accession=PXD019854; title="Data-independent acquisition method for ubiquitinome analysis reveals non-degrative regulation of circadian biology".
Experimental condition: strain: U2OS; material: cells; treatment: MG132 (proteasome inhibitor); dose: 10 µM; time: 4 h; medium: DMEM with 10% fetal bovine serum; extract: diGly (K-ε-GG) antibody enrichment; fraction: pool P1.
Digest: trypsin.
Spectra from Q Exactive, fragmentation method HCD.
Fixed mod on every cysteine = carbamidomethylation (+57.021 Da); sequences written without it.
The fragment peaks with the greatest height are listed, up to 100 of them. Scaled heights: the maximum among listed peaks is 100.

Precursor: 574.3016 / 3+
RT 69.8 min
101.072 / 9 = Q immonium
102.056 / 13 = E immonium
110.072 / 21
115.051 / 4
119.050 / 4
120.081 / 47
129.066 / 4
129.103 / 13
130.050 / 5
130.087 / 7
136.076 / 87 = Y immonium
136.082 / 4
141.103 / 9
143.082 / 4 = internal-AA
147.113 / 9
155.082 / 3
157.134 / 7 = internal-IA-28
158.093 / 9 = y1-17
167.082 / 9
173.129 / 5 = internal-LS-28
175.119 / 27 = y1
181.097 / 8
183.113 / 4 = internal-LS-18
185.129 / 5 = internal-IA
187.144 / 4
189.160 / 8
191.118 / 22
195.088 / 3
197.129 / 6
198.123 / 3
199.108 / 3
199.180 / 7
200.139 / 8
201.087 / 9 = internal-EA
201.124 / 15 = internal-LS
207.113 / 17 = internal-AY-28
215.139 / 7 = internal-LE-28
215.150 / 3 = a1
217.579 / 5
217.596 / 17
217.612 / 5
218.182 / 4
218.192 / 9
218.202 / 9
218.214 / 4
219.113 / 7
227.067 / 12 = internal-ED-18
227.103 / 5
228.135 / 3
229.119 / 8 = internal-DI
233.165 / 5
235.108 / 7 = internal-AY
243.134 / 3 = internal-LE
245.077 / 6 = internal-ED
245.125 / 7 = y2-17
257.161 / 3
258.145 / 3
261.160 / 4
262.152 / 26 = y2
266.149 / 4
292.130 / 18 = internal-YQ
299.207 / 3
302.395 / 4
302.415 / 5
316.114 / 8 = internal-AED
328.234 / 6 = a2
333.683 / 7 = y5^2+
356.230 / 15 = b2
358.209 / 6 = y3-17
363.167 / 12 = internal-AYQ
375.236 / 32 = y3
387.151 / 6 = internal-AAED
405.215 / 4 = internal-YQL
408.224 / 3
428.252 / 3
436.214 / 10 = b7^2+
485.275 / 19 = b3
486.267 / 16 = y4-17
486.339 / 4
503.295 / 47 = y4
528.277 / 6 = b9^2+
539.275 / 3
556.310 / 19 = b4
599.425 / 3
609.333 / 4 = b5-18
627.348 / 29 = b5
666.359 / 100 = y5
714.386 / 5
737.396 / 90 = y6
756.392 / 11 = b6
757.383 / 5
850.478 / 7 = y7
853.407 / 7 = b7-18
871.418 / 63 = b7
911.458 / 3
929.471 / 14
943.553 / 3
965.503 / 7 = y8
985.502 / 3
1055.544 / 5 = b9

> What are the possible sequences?
K[+114.0429]LEAAEDIAYQLSR
Estimated confidence: 99%